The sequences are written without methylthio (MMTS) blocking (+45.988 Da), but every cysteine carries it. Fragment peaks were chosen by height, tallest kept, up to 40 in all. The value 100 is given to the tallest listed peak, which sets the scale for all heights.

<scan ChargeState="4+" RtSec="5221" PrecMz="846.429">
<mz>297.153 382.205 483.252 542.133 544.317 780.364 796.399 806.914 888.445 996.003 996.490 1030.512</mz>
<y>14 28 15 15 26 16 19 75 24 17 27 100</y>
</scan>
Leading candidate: AQPVGQTIQQQNVNTYGQGVLQPHHDLQQR, highly likely
Modifications: none; Protein match: cAMP-dependent protein kinase type 2 (TPK2, P06245); Measured neutral mass: 3381.687 Da; Residues whose order the peaks leave open: A1-P3, G5-T15, G17-Q22, P23-H24, H25-D26, L27-R30
Explained peaks: 297.153 is b(3), 382.205 is QPVG internal, 483.252 is PVGQT internal, 544.317 is y(4), 796.399 is y(6), 806.914 is y(14)++, 888.445 is y(15)++, 996.490 is y(26)+++, 1030.512 is y(8)

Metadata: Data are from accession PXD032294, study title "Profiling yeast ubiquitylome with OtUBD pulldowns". The analysed material came from Saccharomyces cerevisiae. Conditions of this sample: material: whole cell lysate, affinity pulldown eluate; medium: YPD; time: mid-exponential phase. Proteolysis: trypsin. The mass spectrometer used for acquisition was Q Exactive.